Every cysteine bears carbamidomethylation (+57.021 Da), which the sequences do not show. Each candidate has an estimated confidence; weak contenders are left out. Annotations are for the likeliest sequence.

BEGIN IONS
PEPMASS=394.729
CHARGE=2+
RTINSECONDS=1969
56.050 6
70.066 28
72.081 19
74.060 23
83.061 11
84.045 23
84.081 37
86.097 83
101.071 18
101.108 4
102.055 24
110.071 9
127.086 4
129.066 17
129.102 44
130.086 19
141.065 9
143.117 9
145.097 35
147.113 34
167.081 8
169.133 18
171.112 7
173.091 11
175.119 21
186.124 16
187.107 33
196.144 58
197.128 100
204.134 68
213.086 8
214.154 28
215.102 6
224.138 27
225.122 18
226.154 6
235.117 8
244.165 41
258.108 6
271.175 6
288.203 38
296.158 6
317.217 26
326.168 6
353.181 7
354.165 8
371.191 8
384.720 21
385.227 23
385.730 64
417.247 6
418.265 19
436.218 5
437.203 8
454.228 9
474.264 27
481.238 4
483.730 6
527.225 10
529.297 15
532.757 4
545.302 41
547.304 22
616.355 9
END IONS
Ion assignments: 86.097 imm L/I; 204.134 y2; 129.102 y1-H2O; 84.081 imm K-NH3; 147.113 y1; 187.107 y2-NH3; 214.154 a2; 224.138 b2-H2O; 317.217 y3; 102.055 imm E; 84.045 imm E-H2O; 74.060 imm T; 547.304 y5; 418.265 y4; 130.086 y1-NH3; 225.122 b2-NH3; 101.071 a1; 186.124 y2-H2O; 529.297 y5-H2O; 454.228 b4-H2O; 371.191 b3; 354.165 b3-NH3; 353.181 b3-H2O; 101.108 imm K
Proposed sequence: QLETLGK
Probability: 0.99
Modified residues: none
Chemical formula: C34H61N9O12
Theoretical neutral mass: 787.4440 Da
Intensity explained: 46%
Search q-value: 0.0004
Protein match: Signal recognition particle protein (ffh, A0ABN3Z955)
Species: Bacillus atrophaeus

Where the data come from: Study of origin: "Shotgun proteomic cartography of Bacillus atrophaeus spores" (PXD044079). Organism(s): Bacillus atrophaeus ATCC 9372. Experimental condition: strain: ATCC 9372; material: spores; extract: SDS-PAGE single band, trypsin digest. Protease: trypsin. Instrument = Q Exactive HF.